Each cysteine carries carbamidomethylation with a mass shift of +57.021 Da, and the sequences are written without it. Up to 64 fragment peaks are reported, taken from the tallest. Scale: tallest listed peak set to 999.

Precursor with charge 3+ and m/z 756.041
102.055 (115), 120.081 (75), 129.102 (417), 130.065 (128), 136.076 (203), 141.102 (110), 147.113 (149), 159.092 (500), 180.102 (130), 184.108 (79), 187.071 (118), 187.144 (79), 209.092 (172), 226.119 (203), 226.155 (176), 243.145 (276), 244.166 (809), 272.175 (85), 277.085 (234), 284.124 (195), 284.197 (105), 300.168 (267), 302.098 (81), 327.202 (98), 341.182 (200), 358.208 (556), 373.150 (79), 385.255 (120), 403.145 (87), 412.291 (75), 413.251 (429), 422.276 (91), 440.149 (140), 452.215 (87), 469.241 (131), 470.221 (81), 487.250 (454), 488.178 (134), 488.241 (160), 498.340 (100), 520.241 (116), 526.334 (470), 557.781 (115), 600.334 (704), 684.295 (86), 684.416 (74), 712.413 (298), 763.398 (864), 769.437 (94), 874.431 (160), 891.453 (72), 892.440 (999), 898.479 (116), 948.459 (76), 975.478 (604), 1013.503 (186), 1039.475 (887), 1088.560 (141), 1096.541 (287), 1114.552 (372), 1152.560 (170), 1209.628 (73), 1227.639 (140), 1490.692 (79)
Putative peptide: NKGIIWGEDTLM(+15.99)EYLENPK
Reliability: 99%
Alternatives: none in contention
Modified residues: oxidation on M12
Chemical formula: C101H156N24O33S
Explained intensity: 90%
Source protein: Cytochrome c (CYCS, P99999)
Residues: 55-73
Observed mass: 2265.101 Da
Residues whose order the peaks leave open: N1-K2
Fragment annotation: {"y7+": 892.440, "y8+": 1039.475, "y6+": 763.398, "y2+": 244.166, "y5+": 600.334, "y8-CH4SO+": 975.478, "y3+": 358.208, "W immonium": 159.092, "b5+": 526.334, "y4+": 487.250, "b4+": 413.251, "y1-H2O+": 129.102, "b10+": 1114.552, "b6+": 712.413, "b10-H2O+": 1096.541, "b2+": 243.145, "b3+": 300.168, "internal M(+15.99)E": 277.085, "Y immonium": 136.076, "b2-NH3+": 226.119, "y3-NH3+": 341.182, "b9+": 1013.503, "y2-H2O+": 226.155, "y9+": 1152.560, "y7-H2O+": 874.431, "y8-CH4SO++": 488.241, "y1+": 147.113, "y9-CH4SO+": 1088.560, "internal M(+15.99)EY": 440.149, "b11+": 1227.639, "internal WGED": 488.178, "y4-H2O+": 469.241, "a4+": 385.255, "internal GE": 187.071, "b8+": 898.479, "y8++": 520.241, "b10++": 557.781, "E immonium": 102.055, "internal GII": 284.197, "a5+": 498.340, "b7+": 769.437, "internal GEDT": 403.145, "internal GED": 302.098, "y4-NH3+": 470.221, "internal WGE": 373.150, "y13-CH4SO+": 1490.692, "internal KGII": 412.291, "a6+": 684.416, "b11-H2O+": 1209.628}

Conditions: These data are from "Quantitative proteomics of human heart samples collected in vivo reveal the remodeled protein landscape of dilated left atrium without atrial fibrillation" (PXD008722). The biological material was derived from Homo sapiens. The enzyme used for digestion was trypsin. For these measurements the instrument was Q Exactive and fragmentation was done by HCD.